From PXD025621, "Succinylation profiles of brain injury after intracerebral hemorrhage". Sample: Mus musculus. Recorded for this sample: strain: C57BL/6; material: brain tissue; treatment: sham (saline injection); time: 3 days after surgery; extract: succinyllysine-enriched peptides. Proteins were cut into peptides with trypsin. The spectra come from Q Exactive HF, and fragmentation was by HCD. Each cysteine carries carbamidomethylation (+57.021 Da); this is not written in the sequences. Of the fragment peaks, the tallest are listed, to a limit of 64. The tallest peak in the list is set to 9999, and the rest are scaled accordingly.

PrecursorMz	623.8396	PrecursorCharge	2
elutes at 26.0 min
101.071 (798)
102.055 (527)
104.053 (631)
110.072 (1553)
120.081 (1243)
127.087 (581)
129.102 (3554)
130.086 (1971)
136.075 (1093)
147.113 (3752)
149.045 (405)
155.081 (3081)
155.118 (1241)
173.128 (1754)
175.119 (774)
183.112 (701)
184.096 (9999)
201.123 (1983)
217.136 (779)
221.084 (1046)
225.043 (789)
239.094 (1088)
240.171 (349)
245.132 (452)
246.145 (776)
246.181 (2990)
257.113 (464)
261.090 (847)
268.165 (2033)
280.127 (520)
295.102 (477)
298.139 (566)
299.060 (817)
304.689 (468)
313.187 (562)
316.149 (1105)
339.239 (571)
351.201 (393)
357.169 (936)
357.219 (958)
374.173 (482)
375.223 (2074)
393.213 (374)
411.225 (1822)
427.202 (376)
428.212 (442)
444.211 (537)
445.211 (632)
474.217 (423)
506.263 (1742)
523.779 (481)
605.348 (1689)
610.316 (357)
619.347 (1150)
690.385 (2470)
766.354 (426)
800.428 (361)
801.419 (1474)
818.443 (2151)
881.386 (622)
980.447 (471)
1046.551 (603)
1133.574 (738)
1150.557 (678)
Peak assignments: 101.071 = immonium Q | 102.055 = immonium E | 104.053 = immonium M | 129.102 = y1-H2O | 130.086 = y1-NH3 | 147.113 = y1 | 173.128 = a2 | 183.112 = b2-H2O | 201.123 = b2 | 246.181 = y2 | 313.187 = QAL internal | 374.173 = LME internal | 375.223 = y3 | 411.225 = b3-H2O | 428.212 = b7-NH3++ | 444.211 = SK(succ)Q internal | 445.211 = ALME internal | 506.263 = y4 | 523.779 = y8++ | 610.316 = b5-H2O | 619.347 = y5 | 690.385 = y6 | 800.428 = y7-H2O | 801.419 = y7-NH3 | 818.443 = y7 | 1046.551 = y8
Likeliest peptide: LSK(succ)QALMEVK, very strong
Formula: C54H95N13O18S
Mass error: +0.6 ppm
From protein: Hexokinase-1 (Hk1, P17710)
Taxon: Mus musculus
Neutral mass: 1245.665 Da
Order taken from the database: L1-S2